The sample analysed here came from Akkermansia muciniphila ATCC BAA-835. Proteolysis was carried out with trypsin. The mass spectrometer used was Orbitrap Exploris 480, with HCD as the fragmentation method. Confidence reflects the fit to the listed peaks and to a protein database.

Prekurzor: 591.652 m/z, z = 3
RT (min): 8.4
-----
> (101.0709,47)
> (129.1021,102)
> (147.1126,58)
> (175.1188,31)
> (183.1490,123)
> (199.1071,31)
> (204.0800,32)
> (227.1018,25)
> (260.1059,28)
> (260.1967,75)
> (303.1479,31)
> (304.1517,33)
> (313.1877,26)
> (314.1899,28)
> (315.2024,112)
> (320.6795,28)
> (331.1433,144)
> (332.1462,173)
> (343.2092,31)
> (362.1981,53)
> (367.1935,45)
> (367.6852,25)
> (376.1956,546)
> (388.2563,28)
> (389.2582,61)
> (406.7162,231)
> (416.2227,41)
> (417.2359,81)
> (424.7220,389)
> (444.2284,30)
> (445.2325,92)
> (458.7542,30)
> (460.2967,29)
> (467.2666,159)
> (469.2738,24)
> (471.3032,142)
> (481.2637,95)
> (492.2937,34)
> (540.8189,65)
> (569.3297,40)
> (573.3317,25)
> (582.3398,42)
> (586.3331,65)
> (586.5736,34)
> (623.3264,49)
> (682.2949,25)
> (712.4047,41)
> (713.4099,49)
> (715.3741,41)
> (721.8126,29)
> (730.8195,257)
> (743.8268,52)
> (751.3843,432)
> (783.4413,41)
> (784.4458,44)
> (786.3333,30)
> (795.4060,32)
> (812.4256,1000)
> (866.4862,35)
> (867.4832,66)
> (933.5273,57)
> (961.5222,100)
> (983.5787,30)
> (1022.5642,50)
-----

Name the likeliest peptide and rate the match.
{"THREVQPIPEDKPAR": "secure"}

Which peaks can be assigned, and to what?
- y7, 812.4256
- b6^2+, 376.1956
- b6, 751.3843
- b7^2+, 424.7220
- y7^2+, 406.7162
- y4, 471.3032
- b8, 961.5222
- b8^2+, 481.2637
- y5, 586.3331
- a8, 933.5273
- y9, 1022.5642
- b5, 623.3264
- Q immonium, 101.0709
- b6-18^2+, 367.1935
- y6, 715.3741
- y7-17, 795.4060
- y3, 343.2092
- y1, 175.1188
- internal-PE-28, 199.1071
- internal-PE, 227.1018
- b6-17^2+, 367.6852

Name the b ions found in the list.
b5, b6, b7 and b8.

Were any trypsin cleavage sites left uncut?
n = 1; after R3.

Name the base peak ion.
m/z 812.4256 is due to y7, that is, the last 7 residues (PEDKPAR), charge 1+.

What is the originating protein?
RNA helicase (Amuc_0452, B2UNH8), residues 426 to 440.